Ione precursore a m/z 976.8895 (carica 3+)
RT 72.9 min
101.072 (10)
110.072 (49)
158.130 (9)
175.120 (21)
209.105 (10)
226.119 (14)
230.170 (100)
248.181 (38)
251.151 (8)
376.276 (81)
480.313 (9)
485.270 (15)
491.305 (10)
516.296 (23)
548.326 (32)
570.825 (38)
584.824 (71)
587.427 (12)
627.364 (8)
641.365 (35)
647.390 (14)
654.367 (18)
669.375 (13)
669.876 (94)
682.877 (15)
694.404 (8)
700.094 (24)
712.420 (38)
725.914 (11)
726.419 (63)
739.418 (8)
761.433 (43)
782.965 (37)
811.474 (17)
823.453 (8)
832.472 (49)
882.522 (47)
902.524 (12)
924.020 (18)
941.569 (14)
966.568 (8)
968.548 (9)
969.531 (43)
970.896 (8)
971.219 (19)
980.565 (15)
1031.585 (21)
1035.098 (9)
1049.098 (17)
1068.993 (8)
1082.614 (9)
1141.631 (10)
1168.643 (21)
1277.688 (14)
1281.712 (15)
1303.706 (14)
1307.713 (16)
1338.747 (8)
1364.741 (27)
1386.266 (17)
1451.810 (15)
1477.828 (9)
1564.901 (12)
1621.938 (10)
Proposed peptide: (tmt)-K(tmt)GEEEHLGILGPQLHANVGDK(tmt) (prob. 0.99)
Chemical formula: C121[13C]12H217N32[15N]3O38
Monoisotopic mass: 2927.6437 Da
Explained intensity: 76%
Bonds covered: 17 of 20
Protein: ferroxidase (CP, A0AAA9T0U0)
Protein positions: 789-809
Stretches of unproven order: G2-E4, P12-Q13
Peak assignments: imm. Q = 101.072; imm. H = 110.072; internal HA = 209.105; internal PQ = 226.119; whole tag = 230.170; internal HL = 251.151; y1 = 376.276; y7++ = 485.270; y2 = 491.305; b5++ = 516.296; y3 = 548.326; b6++ = 584.824; b1 = 587.427; b7++ = 641.365; y4 = 647.390; y10++ = 654.367; b8++ = 669.876; y11++ = 682.877; b9++ = 726.419; y12++ = 739.418; y5 = 761.433; b10++ = 782.965; b11++ = 811.474; y6 = 832.472; b4 = 902.524; b13++ = 924.020; y7 = 969.531; prec-H2O+++ = 970.896; prec-NH3+++ = 971.219; b14++ = 980.565; b5 = 1031.585; b15++ = 1049.098; y8 = 1082.614; b17++ = 1141.631; b6 = 1168.643; b7 = 1281.712; y10 = 1307.713; b8 = 1338.747; y11 = 1364.741; b9 = 1451.810; y12 = 1477.828; b10 = 1564.901; b11 = 1621.938

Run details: Species sampled: Bos taurus. BCA protein assay; 35 µg protein reduced (DTT), alkylated (IAA), acetone-precipitated, trypsin-digested; TMT sixplex labelling with pooled internal standard; DDA LC-MS/MS on Q Exactive. Peptides were generated by digestion with trypsin. Acquisition instrument: Q Exactive.